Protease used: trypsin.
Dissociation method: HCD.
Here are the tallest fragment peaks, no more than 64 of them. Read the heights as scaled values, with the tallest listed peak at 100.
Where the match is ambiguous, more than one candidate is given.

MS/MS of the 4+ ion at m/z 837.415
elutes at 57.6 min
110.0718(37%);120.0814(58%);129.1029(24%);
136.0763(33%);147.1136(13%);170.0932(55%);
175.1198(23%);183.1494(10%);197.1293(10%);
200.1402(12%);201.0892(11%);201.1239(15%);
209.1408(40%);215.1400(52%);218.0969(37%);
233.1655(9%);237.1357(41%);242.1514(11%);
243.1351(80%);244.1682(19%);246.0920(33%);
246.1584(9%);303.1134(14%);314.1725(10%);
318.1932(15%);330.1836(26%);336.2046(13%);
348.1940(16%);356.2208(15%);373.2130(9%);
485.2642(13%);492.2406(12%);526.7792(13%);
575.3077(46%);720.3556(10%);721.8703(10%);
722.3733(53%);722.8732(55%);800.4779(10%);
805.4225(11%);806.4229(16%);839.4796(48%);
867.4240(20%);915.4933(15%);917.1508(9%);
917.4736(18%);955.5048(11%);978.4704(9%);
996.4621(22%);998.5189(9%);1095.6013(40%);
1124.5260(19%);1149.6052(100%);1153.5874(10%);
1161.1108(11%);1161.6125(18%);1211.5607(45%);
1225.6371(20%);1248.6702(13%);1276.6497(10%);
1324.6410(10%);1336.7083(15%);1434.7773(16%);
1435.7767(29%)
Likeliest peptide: NMGYQNQPEHQAFAQLLQVPHDEAQAIIR
Conf.: fairly confident
Calculated monoisotopic mass: 3345.6313 Da
Matched intensity: 29%
Bonds covered: 8 of 28
Order not fixed by the main ion series: N1-M2, Y4-P8, E9-Q18, D22-I28
Assigned peaks:
110.07  imm H
120.08  imm F
136.08  imm Y
175.12  y1
218.10  a2
246.09  b2
303.11  b3
526.78  y9 2+
575.31  y10 2+
805.42  y21 3+
915.49  y8
1149.61  y10
1248.67  y11